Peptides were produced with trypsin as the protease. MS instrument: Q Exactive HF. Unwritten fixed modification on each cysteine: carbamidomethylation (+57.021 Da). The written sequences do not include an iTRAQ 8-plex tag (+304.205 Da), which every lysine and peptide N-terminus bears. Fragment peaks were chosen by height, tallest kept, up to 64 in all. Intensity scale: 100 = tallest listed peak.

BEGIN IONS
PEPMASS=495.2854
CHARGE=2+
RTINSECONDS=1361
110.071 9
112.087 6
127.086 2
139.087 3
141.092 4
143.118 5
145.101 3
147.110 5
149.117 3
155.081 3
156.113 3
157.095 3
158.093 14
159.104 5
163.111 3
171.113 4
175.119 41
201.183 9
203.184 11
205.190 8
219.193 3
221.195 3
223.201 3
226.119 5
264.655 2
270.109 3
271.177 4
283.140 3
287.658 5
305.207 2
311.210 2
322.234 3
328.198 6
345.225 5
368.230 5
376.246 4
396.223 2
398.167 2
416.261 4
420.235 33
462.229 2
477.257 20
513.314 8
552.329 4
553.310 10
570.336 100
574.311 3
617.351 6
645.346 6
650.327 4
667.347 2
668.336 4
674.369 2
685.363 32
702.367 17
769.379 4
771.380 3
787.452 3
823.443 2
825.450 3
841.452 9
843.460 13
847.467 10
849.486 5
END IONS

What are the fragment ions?
* 175.119 = y(1) +R
* 345.225 = y(3) +GL
* 416.261 = y(4) +A
* 513.314 = y(5) +P
* 570.336 = y(6) +G
* 420.235 = b(1) +D
* 477.257 = b(2) +G
* 574.311 = b(3) +P
* 645.346 = b(4) +A
* 702.367 = b(5) +G
* 158.093 = y(1)-NH3
* 271.177 = y(2)-NH3
* 328.198 = y(3)-NH3
* 553.310 = y(6)-NH3
* 617.351 = a(4)
* 127.086 = internal GP-CO
* 143.118 = internal GL-CO
* 155.081 = internal GP
* 171.113 = internal GL
* 226.119 = internal GPA
* 283.140 = internal GPAG
* 112.087 = R-NH3 immonium

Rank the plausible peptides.
DGPAGLR
Est. probability: 0.99

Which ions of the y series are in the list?
y1, y3, y4, y5 and y6.